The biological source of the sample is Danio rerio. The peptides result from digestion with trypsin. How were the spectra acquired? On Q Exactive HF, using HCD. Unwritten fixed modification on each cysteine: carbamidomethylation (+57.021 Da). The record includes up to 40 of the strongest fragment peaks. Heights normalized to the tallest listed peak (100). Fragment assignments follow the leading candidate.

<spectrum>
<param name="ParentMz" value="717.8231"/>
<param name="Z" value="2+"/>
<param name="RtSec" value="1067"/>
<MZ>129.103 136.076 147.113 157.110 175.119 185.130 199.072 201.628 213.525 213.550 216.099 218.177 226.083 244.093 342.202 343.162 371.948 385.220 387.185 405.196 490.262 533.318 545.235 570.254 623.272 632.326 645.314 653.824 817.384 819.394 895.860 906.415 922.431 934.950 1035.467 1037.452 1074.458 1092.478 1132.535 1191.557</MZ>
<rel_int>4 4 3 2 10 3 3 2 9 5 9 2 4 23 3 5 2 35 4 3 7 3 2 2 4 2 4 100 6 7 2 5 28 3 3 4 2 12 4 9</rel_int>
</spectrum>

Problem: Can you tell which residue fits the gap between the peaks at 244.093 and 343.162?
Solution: They sit 99.069 apart, and that matches valine (V) (residue mass 99.068).

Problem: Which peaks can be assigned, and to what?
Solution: 147.113 -> y1 +K, 405.196 -> y3 +EE, 623.272 -> y4 +W[Dioxidation], 819.394 -> y6 +PV, 906.415 -> y7 +S, 1035.467 -> y8 +E, 1092.478 -> y9 +G, 1191.557 -> y10 +V, 244.093 -> b2 +NE, 343.162 -> b3 +V, 129.103 -> y1-18, 387.185 -> y3-18, 1074.458 -> y9-18, 226.083 -> b2-18, 216.099 -> a2

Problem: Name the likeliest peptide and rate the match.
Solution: NEVGESPVW[Dioxidation]EEK
ID confidence: 90%

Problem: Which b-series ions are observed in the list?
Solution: b2 and b3.

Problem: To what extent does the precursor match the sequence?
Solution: Since the calculated m/z is 717.8228, the error works out to +0.4 ppm.